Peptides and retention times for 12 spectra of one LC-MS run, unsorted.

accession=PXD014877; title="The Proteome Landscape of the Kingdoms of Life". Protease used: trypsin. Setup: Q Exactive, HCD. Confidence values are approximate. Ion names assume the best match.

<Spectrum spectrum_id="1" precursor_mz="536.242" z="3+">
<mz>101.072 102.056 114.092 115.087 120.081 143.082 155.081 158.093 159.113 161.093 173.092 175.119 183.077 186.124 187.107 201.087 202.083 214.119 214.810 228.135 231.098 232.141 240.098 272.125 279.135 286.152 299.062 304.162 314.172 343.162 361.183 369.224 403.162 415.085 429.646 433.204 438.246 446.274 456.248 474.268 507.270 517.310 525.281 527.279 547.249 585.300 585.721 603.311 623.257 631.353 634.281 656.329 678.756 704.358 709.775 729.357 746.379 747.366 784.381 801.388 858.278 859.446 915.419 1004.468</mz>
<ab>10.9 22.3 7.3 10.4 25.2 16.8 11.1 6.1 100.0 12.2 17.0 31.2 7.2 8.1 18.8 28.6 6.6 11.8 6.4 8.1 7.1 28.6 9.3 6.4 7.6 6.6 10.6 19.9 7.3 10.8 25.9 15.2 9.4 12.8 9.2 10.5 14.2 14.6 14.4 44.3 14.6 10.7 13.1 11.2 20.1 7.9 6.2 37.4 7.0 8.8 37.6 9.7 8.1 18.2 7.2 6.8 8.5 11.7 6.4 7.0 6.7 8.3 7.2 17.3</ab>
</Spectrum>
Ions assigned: a1 = 102.056 | y1-NH3 = 158.093 | a2 = 173.092 | y1 = 175.119 | b2-H2O = 183.077 | b2 = 201.087 | y2 = 232.141 | b3 = 314.172 | y3 = 361.183 | y4 = 474.268 | y5-H2O = 585.300 | y5 = 603.311 | y6 = 704.358 | y8-NH3 = 915.419
Best match: EALNSC[Carbamidomethyl]NNTEIEGR
Certainty: 0.99
Retention time: 52.8 min

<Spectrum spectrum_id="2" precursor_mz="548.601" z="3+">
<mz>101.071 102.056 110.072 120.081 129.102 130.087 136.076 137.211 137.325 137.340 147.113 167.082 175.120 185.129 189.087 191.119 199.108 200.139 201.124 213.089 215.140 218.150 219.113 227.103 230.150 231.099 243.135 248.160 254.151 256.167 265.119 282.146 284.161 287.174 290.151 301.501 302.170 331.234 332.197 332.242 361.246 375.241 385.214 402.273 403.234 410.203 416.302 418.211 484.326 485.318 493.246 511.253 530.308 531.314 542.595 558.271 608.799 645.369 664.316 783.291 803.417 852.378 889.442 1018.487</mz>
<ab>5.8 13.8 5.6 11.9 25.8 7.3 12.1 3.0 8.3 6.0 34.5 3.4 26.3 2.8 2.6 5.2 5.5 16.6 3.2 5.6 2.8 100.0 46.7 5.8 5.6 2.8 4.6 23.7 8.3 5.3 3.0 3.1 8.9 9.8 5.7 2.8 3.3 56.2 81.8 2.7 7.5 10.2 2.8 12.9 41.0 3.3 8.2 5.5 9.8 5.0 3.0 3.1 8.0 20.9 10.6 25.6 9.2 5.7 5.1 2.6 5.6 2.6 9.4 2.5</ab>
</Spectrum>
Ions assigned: a1 = 101.071 | imm. E = 102.056 | y1-H2O = 129.102 | y1-NH3 = 130.087 | y1 = 147.113 | y3-NH3^2 = 200.139 | b3-NH3 = 282.146 | b4-H2O = 410.203 | y3 = 416.302 | b5-H2O = 511.253 | parent-H2O^3 = 542.595 | y9^2 = 558.271 | y10^2 = 608.799 | y5 = 645.369 | y11-H2O^2 = 664.316 | b8-H2O = 852.378 | y7 = 889.442 | y8 = 1018.487
Best match: QGIETPEDQ[Deamidated]NDLRK
Certainty: 0.90
Could also be: QGIETPEDQN[Deamidated]DLRK [0.05]
The peaks do not settle the modification site.
Retention time: 59.0 min

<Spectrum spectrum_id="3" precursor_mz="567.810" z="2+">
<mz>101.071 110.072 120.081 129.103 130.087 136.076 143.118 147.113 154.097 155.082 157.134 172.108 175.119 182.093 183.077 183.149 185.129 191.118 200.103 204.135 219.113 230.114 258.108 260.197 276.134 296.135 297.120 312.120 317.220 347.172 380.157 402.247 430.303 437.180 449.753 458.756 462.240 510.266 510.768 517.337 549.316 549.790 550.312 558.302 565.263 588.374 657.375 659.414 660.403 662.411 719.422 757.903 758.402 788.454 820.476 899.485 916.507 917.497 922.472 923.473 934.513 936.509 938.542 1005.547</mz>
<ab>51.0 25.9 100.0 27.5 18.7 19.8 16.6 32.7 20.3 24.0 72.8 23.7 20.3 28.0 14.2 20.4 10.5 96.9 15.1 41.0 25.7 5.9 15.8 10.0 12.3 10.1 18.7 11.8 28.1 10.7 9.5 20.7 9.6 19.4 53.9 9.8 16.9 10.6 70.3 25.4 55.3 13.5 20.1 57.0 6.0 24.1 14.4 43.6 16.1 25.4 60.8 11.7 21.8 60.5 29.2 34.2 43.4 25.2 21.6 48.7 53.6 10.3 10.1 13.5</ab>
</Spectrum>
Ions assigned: imm. Q = 101.071 | imm. F = 120.081 | y1-H2O = 129.103 | y1-NH3 = 130.087 | y1 = 147.113 | a2 = 191.118 | y2 = 204.135 | b2 = 219.113 | int(AAS) = 230.114 | y3 = 317.220 | b3 = 347.172 | y4 = 430.303 | y9-H2O^2 = 449.753 | y9^2 = 458.756 | y5 = 517.337 | y6 = 588.374 | y7 = 659.414 | y8 = 788.454 | y9-NH3 = 899.485 | y9 = 916.507
Best match: AFQEAASLLGK
Certainty: 0.99
Retention time: 107.7 min

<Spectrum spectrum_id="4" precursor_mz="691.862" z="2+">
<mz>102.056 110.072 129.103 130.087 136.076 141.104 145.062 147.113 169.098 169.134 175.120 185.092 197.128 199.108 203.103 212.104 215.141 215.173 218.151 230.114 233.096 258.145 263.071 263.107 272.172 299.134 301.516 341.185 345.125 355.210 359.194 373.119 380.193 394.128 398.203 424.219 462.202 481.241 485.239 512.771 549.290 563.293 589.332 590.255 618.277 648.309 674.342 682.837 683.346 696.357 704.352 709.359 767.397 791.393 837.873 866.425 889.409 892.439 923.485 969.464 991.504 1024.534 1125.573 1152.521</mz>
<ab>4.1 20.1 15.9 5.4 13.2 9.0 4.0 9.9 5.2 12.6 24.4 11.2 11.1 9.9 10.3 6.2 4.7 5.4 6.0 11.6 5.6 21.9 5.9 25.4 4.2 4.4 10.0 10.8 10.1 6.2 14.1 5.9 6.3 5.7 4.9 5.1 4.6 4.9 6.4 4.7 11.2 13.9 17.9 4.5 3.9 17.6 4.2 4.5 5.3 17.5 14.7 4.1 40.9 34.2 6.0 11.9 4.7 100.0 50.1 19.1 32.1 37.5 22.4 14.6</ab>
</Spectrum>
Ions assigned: imm. H = 110.072 | y1-H2O = 129.103 | y1-NH3 = 130.087 | b2 = 145.062 | y1 = 147.113 | y2 = 218.151 | b3 = 258.145 | b4-H2O = 341.185 | y3 = 355.210 | b4 = 359.194 | y10^2 = 512.771 | y5 = 549.290 | y11^2 = 563.293 | parent-NH3^2 = 683.346 | y6 = 696.357 | y7 = 767.397 | y9 = 923.485 | y10 = 1024.534 | y11 = 1125.573
Best match: SGLTTGVAFGHHAK
Certainty: 0.99
Retention time: 60.3 min

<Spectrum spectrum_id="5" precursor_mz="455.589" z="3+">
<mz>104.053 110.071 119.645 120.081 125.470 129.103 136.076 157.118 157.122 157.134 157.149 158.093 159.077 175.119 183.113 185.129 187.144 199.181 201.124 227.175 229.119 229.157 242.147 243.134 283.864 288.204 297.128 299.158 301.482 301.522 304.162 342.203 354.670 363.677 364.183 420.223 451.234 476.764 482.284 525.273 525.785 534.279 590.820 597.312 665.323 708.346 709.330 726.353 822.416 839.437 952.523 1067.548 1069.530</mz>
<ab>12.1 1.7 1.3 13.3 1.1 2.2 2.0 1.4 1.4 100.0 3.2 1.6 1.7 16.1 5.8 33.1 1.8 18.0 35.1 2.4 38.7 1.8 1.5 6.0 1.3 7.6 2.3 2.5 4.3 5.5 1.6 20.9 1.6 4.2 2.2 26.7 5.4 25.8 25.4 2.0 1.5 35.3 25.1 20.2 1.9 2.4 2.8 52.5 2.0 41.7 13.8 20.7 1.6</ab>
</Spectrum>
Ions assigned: imm. H = 110.071 | a2 = 157.134 | y1-NH3 = 158.093 | y1 = 175.119 | b2 = 185.129 | int(LI-CO) = 199.181 | int(ID-CO) = 201.124 | int(LI) = 227.175 | int(ID) = 229.119 | int(LE) = 243.134 | y2 = 288.204 | y4^2 = 299.158 | int(LID) = 342.203 | y5^2 = 363.677 | y6^2 = 420.223 | y7^2 = 476.764 | y3 = 482.284 | y8-H2O^2 = 525.273 | y8^2 = 534.279 | y9^2 = 590.820 | y4 = 597.312 | y5-H2O = 708.346 | y5-NH3 = 709.330 | y5 = 726.353 | y6-NH3 = 822.416 | y6 = 839.437 | y7 = 952.523 | y8 = 1067.548
Best match: ALIDLLEDH[Carbamidomethyl]LR
Certainty: 0.90
Retention time: 166.1 min

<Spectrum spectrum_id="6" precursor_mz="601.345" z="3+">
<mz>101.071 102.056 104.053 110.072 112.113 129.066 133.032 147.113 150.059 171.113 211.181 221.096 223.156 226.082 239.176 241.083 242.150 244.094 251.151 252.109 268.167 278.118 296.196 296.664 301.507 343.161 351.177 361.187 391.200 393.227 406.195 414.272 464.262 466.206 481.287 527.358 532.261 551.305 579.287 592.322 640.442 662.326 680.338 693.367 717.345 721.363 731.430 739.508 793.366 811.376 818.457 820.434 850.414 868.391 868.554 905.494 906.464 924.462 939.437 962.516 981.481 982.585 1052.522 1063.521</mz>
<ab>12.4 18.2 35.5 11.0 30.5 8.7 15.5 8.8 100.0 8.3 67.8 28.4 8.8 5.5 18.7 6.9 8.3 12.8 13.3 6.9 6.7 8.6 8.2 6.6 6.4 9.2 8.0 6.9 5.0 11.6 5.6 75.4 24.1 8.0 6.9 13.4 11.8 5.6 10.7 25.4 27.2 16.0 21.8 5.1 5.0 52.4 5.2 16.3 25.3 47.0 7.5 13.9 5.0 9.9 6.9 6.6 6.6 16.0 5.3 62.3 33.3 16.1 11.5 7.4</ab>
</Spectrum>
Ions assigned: imm. Q = 101.071 | imm. E = 102.056 | imm. H = 110.072 | y1 = 147.113 | a2 = 223.156 | b2 = 251.151 | int(LPG) = 268.167 | b6^2 = 296.664 | int(EVN) = 343.161 | b7^2 = 361.187 | b4 = 393.227 | y4 = 414.272 | b5 = 464.262 | y5 = 527.358 | b10^2 = 532.261 | b6 = 592.322 | y6 = 640.442 | a7 = 693.367 | b7 = 721.363 | y7 = 739.508 | b8 = 820.434 | y8 = 868.554 | b10 = 1063.521
Best match: HIAAAQEVNEVLLPGLK
Certainty: 0.99
Retention time: 142.5 min

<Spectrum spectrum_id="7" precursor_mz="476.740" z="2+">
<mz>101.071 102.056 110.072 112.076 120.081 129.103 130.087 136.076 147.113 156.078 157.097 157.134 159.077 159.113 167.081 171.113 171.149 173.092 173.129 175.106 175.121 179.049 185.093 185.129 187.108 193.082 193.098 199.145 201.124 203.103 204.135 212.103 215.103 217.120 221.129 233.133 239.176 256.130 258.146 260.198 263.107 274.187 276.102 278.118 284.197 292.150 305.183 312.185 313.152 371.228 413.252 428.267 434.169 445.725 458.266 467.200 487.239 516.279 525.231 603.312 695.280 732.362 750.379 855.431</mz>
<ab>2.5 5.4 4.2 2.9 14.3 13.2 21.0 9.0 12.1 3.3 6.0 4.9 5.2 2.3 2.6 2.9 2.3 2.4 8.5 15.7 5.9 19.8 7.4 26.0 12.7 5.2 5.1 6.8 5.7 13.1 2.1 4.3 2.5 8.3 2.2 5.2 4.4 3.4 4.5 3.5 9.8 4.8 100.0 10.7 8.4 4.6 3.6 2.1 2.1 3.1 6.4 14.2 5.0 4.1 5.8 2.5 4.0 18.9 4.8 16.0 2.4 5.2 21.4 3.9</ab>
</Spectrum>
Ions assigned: imm. F = 120.081 | y1-H2O = 129.103 | y1-NH3 = 130.087 | y1 = 147.113 | a2 = 175.106 | b2-H2O = 185.093 | y2-NH3 = 187.108 | b2 = 203.103 | y2 = 204.135 | y3 = 305.183 | int(PNT) = 313.152 | y5 = 516.279 | y6 = 603.312 | y7 = 750.379
Best match: TTFSPNTGK
Certainty: 0.99
Retention time: 37.0 min

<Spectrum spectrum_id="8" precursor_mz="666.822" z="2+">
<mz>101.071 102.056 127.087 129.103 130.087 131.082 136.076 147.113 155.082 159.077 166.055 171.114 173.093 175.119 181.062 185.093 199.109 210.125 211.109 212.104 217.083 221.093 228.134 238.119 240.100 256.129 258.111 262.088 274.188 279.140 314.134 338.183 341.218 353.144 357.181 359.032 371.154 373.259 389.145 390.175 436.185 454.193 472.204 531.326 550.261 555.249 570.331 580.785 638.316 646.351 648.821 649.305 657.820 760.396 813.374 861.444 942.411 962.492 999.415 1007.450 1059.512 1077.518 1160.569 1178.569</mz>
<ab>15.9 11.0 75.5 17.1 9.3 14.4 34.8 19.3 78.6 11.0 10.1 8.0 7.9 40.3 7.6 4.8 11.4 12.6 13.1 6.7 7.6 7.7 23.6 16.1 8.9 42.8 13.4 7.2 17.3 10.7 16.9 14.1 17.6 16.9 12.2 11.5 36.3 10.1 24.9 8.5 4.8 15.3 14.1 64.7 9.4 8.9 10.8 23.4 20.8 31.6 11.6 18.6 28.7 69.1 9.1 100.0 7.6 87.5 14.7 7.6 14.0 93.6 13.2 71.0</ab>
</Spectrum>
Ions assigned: a2 = 127.087 | int(GT-CO) = 131.082 | b2 = 155.082 | int(GT) = 159.077 | int(PT-CO) = 171.114 | y1 = 175.119 | int(PT) = 199.109 | int(TD) = 217.083 | a3 = 228.134 | b3-H2O = 238.119 | b3 = 256.129 | y2 = 274.188 | int(PTD) = 314.134 | b4-H2O = 353.144 | b4 = 371.154 | y3 = 373.259 | b5-H2O = 454.193 | b5 = 472.204 | y5 = 531.326 | y11-H2O^2 = 580.785 | y12^2 = 638.316 | y6 = 646.351 | parent-H2O^2 = 657.820 | y7 = 760.396 | y8 = 861.444 | y9 = 962.492 | y10-H2O = 1059.512 | y10 = 1077.518 | y11 = 1178.569
Best match: GPTDTTNDGTVVR
Certainty: 0.99
Retention time: 42.9 min

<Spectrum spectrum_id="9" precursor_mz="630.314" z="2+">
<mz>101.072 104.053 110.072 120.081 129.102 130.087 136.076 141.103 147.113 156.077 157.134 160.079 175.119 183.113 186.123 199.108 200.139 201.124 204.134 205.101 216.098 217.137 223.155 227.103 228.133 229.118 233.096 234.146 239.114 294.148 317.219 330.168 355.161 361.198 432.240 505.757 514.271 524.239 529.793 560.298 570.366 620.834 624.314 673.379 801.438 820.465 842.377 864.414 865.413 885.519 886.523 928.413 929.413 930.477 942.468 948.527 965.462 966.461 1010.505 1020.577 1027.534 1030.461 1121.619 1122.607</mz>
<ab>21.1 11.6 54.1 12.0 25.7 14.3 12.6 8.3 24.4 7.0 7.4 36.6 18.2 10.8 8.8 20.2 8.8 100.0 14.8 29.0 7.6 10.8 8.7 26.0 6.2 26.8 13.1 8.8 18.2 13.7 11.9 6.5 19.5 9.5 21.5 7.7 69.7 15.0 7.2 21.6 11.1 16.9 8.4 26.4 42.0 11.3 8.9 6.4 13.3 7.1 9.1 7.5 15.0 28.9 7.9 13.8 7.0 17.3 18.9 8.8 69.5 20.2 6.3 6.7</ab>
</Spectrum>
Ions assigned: imm. Q = 101.072 | imm. M = 104.053 | y1 = 175.119 | a2 = 205.101 | b2 = 233.096 | int(PEQ) = 355.161 | y2 = 361.198 | y3 = 432.240 | y8-NH3^2 = 505.757 | y8^2 = 514.271 | y4 = 560.298 | y5 = 673.379 | y6 = 801.438 | y7 = 930.477 | y8-NH3 = 1010.505 | y8 = 1027.534
Best match: MTPEQLQAWR
Certainty: 0.99
Retention time: 100.7 min

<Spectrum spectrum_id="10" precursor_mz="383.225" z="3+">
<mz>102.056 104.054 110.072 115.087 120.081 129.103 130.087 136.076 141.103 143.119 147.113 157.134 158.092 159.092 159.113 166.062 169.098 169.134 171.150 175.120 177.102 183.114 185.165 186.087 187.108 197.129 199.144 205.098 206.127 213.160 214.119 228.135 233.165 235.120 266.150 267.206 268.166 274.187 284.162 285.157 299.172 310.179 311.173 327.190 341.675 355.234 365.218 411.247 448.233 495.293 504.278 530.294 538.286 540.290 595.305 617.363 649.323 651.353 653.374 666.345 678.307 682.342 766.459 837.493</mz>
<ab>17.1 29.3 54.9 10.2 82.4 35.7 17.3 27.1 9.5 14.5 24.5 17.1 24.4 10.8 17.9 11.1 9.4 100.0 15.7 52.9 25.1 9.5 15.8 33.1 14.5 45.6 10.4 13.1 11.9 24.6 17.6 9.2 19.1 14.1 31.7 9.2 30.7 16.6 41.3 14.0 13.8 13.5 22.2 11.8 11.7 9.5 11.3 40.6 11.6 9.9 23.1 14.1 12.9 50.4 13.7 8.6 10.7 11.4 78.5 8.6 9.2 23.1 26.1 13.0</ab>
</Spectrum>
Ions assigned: imm. E = 102.056 | imm. H = 110.072 | y1-NH3 = 158.092 | a2 = 169.134 | y1 = 175.120 | b2 = 197.129 | y3^2 = 206.127 | y2 = 274.187 | int(VNA) = 285.157 | int(NAI) = 299.172 | b3 = 311.173 | y5^2 = 327.190 | y3 = 411.247 | b5 = 495.293 | y4 = 540.290 | y5 = 653.374 | y6 = 766.459 | y7 = 837.493
Best match: PVNAIIEHVR
Certainty: 0.99
Retention time: 78.5 min

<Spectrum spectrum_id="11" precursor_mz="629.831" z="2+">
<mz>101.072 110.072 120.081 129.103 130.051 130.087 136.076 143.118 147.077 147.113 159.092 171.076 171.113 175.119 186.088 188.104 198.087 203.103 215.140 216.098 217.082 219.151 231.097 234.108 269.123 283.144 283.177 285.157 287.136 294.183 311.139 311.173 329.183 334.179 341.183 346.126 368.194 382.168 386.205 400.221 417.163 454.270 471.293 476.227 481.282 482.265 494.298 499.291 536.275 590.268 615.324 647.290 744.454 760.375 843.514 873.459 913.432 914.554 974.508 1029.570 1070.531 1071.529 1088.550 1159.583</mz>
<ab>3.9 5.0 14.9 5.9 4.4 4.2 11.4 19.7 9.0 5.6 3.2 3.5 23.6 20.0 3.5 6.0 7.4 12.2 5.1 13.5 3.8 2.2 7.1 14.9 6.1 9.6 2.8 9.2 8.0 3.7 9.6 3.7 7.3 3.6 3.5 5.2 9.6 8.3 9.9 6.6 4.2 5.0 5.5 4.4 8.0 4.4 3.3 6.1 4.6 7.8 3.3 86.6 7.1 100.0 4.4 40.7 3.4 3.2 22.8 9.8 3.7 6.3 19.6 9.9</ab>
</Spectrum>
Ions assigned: a2 = 143.118 | imm. W = 159.092 | b2 = 171.113 | y1 = 175.119 | int(AN) = 186.088 | int(NT-CO) = 188.104 | int(NT-H2O) = 198.087 | int(TL) = 215.140 | int(NT) = 216.098 | int(ANT-H2O) = 269.123 | b3 = 285.157 | int(ANT) = 287.136 | int(NTL-H2O) = 311.173 | int(NTL) = 329.183 | b4-H2O = 368.194 | b4 = 386.205 | int(ANTL) = 400.221 | a5 = 471.293 | y3 = 476.227 | b5-H2O = 481.282 | b5-NH3 = 482.265 | b5 = 499.291 | y4 = 590.268 | y5 = 647.290 | y6 = 760.375 | y7 = 873.459 | y8 = 974.508 | y9-H2O = 1070.531 | y9-NH3 = 1071.529 | y9 = 1088.550 | y10 = 1159.583
Best match: VANTLIGNWDR
Certainty: 0.99
Retention time: 111.6 min

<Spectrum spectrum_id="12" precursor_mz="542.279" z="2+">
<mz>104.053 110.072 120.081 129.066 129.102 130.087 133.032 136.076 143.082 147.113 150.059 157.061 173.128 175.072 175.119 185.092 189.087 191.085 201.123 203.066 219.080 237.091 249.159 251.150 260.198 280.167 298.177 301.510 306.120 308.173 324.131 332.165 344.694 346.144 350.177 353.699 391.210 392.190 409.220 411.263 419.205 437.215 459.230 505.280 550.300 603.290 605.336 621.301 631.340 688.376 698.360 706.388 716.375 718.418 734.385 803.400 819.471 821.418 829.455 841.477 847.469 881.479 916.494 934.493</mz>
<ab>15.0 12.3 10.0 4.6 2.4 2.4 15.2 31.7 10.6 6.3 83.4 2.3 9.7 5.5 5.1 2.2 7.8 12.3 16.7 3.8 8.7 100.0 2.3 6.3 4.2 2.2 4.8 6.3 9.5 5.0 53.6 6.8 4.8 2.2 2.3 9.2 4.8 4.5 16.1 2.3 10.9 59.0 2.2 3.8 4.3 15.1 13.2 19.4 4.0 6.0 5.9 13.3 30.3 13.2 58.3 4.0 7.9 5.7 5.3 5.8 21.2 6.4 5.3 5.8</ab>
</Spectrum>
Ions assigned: imm. M = 104.053 | imm. H = 110.072 | y1 = 150.059 | int(SI-CO) = 173.128 | int(PS) = 185.092 | int(SI) = 201.123 | y2-H2O = 219.080 | y2 = 237.091 | int(HL) = 251.150 | int(LPS-H2O) = 280.167 | int(LPS) = 298.177 | b3-H2O = 306.120 | int(GHL) = 308.173 | b3 = 324.131 | y3-H2O = 332.165 | y3 = 350.177 | a4 = 409.220 | int(LPSI) = 411.263 | b4-H2O = 419.205 | b4 = 437.215 | b6-H2O = 603.290 | b6 = 621.301 | a7 = 706.388 | b7-H2O = 716.375 | b7 = 734.385 | a8 = 819.471 | b8-H2O = 829.455 | b8 = 847.469 | b9-H2O = 916.494 | b9 = 934.493
Best match: EGHLPSILSM
Certainty: 0.98
Retention time: 144.7 min